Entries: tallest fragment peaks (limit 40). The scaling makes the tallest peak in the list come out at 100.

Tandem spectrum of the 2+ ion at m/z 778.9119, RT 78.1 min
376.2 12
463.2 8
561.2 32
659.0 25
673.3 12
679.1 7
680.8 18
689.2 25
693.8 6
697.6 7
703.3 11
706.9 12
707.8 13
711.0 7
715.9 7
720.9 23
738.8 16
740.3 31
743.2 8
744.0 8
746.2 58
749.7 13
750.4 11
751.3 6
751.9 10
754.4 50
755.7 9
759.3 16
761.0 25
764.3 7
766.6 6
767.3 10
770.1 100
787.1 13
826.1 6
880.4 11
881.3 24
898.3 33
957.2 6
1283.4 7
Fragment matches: y1 (376.2); y2 (463.2); y4 (673.3); y6 (898.3); b3 (659.0); b4 (787.1); y6-18 (880.4); y6-17 (881.3); b3-98 (561.2); b4-98 (689.2); precursor-18^2+ (770.1)
Candidates:
* [+229.1629]-S[+79.9663]FDQPPLSK[+229.1629] [high]
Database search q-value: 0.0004
Residues whose order the peaks leave open: S1-D3, P6-L7

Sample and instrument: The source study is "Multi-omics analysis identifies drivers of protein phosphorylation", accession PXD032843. Species: Mus musculus. Sample conditions: strain: Collaborative Cross strains (mixed in multiplex); material: liver; treatment: fasted 6 hours; extract: Fe-NTA phosphopeptide enrichment; multiplexed samples: male and female mice of 58 Collaborative Cross strains plus pooled reference. Enzyme used for proteolysis: trypsin. Ion dissociation was performed by CID. Fragments were measured at unit resolution, so match them within 0.5 m/z.